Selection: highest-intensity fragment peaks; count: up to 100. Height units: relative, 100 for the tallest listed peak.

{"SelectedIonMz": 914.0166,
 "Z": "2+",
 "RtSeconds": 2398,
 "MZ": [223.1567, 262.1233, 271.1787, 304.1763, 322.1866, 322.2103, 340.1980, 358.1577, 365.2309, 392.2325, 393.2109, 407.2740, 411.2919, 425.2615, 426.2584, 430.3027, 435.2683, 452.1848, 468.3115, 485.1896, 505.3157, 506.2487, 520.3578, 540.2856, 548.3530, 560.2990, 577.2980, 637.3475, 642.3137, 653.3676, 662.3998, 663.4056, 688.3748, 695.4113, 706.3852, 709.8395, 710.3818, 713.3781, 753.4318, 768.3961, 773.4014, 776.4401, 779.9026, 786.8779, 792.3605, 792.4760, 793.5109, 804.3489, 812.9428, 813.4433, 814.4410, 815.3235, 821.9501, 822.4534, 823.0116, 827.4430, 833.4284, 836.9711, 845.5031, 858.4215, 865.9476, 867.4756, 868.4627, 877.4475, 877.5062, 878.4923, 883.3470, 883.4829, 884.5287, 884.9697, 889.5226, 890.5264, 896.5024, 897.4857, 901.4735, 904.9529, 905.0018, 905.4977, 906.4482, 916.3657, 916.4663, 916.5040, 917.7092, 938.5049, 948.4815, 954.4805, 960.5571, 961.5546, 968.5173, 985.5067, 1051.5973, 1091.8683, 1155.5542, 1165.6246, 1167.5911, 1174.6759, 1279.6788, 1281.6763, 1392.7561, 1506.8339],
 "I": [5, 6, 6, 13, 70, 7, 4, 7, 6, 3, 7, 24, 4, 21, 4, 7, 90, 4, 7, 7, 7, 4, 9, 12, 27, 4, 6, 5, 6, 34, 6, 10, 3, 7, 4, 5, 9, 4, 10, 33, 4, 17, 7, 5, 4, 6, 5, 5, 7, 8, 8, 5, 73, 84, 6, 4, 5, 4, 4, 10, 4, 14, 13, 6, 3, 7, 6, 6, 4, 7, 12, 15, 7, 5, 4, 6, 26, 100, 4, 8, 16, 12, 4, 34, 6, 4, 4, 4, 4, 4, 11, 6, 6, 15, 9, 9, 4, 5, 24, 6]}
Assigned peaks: y3 +HLR 425.2615, y4 +D 540.2856, y5 +L 653.3676, y6 +D 768.3961, y7 +V 867.4756, y8 +A 938.5049, y9 +L 1051.5973, y10 +N 1165.6246, y11 +N 1279.6788, y12 +L 1392.7561, y13++ +I 753.4318, y14++ +H 821.9501, y15++ +I 878.4923, b3 +AIH 322.1866, b4 +I 435.2683, b5 +L 548.3530, b6 +N 662.3998, b7 +N 776.4401, b8 +L 889.5226, b9 +A 960.5571, b11 +VD 1174.6759, y2-NH3 271.1787, y12-NH3++ 688.3748, y14-H2O++ 812.9428, y14-NH3++ 813.4433, b3-H2O 304.1763, a4 407.2740, a5 520.3578, p-H2O++ 905.0018, p-NH3++ 905.4977, y14++ 13C 822.4534, b9 13C 961.5546
Candidates, best first:
1) AIHILNNLAVDLDHLR, 99%
Chemical formula: C81H135N25O23
Calculated monoisotopic mass: 1826.0163 Da
Precursor error: +1.3 ppm
Intensity explained: 66%
Observed mass: 1826.019 Da
Order not fixed by the main ion series: H14-R16

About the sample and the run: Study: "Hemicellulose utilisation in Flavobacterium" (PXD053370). Sampled organism(s): Flavobacterium sp. F52. Recorded for this sample: strain: DSM2064 (UW101); material: whole cells; medium: minimal A medium with xyloglucan. Digestion: trypsin. What were the spectra measured on? Orbitrap Fusion.